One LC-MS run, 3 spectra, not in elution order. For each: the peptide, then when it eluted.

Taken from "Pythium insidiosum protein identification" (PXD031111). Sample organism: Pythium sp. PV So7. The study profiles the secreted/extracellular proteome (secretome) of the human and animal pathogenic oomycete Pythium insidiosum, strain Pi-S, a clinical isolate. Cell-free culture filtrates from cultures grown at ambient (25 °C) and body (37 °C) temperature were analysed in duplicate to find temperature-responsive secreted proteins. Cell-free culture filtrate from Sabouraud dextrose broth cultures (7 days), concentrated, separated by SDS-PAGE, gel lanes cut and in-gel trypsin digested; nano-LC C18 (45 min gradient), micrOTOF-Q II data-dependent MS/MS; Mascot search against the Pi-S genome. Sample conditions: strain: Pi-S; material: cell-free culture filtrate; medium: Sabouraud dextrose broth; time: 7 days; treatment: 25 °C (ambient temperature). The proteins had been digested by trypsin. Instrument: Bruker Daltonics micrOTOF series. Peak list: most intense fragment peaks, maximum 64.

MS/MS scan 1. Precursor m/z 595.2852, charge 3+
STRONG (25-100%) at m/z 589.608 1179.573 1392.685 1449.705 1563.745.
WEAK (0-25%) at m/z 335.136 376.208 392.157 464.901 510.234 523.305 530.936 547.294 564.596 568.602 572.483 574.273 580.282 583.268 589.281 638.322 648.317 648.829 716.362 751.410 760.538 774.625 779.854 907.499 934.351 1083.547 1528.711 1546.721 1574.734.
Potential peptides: {"(+57.02)-YNGPDSGEGVLDKYGR": "85%"}
Annotated peaks: y4 = 523.305; y5 = 638.322; y6 = 751.410; y6²⁺ = 376.208; y8 = 907.499; y10²⁺ = 547.294; y12²⁺ = 648.317; y13 = 1392.685; y13³⁺ = 464.901; y14 = 1449.705; y15 = 1563.745; b2 = 335.136; b3 = 392.157; b9 = 934.351; y15-NH3 = 1546.721; p-H2O³⁺ = 589.281; p-NH3³⁺ = 589.608
tR = 17.7 min

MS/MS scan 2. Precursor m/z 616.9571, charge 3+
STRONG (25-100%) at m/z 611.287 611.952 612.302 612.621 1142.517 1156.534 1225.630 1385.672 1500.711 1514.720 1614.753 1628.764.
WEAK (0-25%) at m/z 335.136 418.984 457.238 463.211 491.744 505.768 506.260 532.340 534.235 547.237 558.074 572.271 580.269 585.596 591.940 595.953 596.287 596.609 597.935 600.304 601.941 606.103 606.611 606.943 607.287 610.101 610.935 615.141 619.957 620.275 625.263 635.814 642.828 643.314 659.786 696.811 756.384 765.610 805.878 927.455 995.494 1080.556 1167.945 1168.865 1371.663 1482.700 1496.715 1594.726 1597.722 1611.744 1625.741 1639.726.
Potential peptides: {"AYNETKPC(+57.02)ELADYFK": "99%"}
Annotated peaks: y4 = 572.271; y5 = 643.314; y9 = 1142.517; y10²⁺ = 635.814; y11 = 1371.663; y12 = 1500.711; y13 = 1614.753; b9²⁺ = 547.237; b12²⁺ = 696.811; y12-H2O = 1482.700; y13-NH3 = 1597.722; p-NH3³⁺ = 611.287
tR = 20.6 min

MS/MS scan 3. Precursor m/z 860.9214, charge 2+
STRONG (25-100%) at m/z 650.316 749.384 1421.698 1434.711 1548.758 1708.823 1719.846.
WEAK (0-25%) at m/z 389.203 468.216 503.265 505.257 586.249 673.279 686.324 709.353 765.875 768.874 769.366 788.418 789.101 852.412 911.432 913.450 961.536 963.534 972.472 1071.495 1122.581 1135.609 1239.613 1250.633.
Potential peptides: {"ATNPSDC(+71.04)VLVFNDVR": "90%"}
Annotated peaks: y4 = 503.265; y5 = 650.316; y6 = 749.384; y8 = 961.536; y9 = 1135.609; y10 = 1250.633; y12 = 1434.711; y13 = 1548.758; b6 = 586.249; b10 = 1071.495; y12-NH3²⁺ = 709.353; y13-H2O²⁺ = 765.875; p-NH3²⁺ = 852.412; int. PSDC(+71.04)VL = 686.324
tR = 22.7 min